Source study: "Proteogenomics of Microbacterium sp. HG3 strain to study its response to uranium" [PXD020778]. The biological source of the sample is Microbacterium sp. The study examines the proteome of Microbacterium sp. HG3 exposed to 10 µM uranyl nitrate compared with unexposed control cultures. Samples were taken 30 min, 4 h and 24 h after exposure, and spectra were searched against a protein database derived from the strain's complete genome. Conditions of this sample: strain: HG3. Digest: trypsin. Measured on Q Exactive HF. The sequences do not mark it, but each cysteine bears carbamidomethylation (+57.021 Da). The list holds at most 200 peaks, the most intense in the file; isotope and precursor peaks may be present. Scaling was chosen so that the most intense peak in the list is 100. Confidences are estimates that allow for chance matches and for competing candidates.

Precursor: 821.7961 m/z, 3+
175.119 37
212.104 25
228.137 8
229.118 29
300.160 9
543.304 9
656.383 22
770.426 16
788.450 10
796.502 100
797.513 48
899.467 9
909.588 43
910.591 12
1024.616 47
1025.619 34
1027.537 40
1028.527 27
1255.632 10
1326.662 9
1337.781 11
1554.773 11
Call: RVTWLNEQVEALDLPNVVVLR
Est. probability: 0.99
Elemental formula: C111H183N31O32
Precursor mass error: +0.8 ppm
Cleavages seen: 12 of 20
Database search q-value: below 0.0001
Residues whose order the peaks leave open: R1-W4, P15-L20
What each peak is:
796.502 y(7)
1024.616 y(9)
909.588 y(8)
1027.537 b(8)
175.119 y(1)
1025.619 y(9) iso1
229.118 int(VE)
212.104 int(PN)
656.383 b(5)
770.426 b(6)
910.591 y(8) iso1
1337.781 y(12)
1554.773 b(13)
1255.632 b(10)
543.304 b(4)
1326.662 b(11)
899.467 b(7)